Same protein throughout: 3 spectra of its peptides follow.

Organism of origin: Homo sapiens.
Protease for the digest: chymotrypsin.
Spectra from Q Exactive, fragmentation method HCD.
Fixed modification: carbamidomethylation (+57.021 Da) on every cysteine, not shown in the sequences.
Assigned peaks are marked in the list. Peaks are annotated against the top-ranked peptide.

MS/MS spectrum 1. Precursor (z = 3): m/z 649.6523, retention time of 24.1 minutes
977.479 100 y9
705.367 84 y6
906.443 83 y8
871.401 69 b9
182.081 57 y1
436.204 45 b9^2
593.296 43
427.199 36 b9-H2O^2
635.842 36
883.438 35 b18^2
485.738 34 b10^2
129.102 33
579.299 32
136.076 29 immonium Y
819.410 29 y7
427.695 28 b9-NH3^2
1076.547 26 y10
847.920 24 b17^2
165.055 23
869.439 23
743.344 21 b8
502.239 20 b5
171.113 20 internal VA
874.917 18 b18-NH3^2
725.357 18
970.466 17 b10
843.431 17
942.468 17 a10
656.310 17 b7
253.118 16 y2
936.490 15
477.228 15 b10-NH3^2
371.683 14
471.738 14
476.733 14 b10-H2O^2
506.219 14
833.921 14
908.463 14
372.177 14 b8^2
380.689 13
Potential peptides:
1. GSRNSPGSQVASNPRQAAY (0.99)

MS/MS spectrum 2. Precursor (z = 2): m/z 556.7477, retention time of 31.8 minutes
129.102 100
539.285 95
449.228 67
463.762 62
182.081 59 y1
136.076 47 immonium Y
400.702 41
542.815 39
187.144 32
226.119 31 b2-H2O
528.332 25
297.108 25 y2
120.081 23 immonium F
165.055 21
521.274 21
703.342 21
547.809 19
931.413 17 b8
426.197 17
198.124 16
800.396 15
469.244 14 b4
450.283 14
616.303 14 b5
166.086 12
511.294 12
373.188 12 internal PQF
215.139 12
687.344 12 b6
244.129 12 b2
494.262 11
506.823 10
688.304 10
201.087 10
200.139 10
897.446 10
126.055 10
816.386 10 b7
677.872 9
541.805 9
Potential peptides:
1. KDPQFAEDY (0.99)

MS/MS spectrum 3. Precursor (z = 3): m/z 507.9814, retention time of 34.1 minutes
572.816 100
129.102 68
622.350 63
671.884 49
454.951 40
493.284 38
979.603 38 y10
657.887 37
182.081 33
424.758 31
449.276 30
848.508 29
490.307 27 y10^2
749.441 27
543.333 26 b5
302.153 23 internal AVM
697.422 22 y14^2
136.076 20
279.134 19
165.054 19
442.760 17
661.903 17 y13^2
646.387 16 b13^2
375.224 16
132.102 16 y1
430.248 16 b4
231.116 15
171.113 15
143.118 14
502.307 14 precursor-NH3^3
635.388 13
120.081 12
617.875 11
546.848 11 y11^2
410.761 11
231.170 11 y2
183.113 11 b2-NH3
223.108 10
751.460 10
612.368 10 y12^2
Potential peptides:
1. KAVMLPGARKPAAVL (0.99)

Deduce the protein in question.
5'-3' exoribonuclease 2 (XRN2, Q9H0D6).

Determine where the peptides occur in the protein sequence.
GSRNSPGSQVASNPRQAAY (444-462), KDPQFAEDY (756-764), KAVMLPGARKPAAVL (767-781).

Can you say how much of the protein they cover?
43 of 950 residues; coverage 5%.